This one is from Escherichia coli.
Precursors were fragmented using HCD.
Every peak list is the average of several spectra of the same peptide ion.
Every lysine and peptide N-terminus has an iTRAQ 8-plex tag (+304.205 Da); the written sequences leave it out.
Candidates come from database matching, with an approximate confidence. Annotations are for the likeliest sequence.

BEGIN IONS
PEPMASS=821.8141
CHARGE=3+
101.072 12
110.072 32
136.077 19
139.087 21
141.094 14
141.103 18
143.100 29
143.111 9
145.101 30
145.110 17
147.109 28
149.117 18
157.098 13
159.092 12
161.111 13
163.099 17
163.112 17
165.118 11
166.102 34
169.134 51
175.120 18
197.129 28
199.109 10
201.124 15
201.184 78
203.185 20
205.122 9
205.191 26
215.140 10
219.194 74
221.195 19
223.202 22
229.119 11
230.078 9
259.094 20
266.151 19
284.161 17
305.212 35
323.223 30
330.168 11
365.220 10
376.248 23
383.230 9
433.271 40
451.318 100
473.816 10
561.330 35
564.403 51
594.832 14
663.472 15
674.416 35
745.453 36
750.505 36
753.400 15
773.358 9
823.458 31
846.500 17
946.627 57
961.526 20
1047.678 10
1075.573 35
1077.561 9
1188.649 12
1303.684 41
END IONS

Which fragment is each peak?
451.318 [y1 +K], 564.403 [y2 +I], 663.472 [y3 +V], 750.505 [y4 +S], 946.627 [y6 +PV], 473.816 [y6++], 1047.678 [y7 +T], 433.271 [b1 +Q], 561.330 [b2 +Q], 674.416 [b3 +L], 745.453 [b4 +A], 846.500 [b5 +T], 961.526 [b6 +D], 1075.573 [b7 +N], 1188.649 [b8 +I], 1303.684 [b9 +D], 266.151 [internal PVS-H2O], 284.161 [internal PVS], 330.168 [internal DIT], 383.230 [internal PVSV], 101.072 [Imm-Q], 305.212 [whole tag]

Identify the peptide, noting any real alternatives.
QQLATDNIDITPVSVIK
Chance of being right: 99%
Not ruled out: n/a

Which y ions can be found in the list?
y1, y2, y3, y4, y6 and y7.

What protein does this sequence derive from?
Ribokinase (rbsK, P0A9J6), residues 75 to 91.

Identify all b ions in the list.
b1, b2, b3, b4, b5, b6, b7, b8 and b9.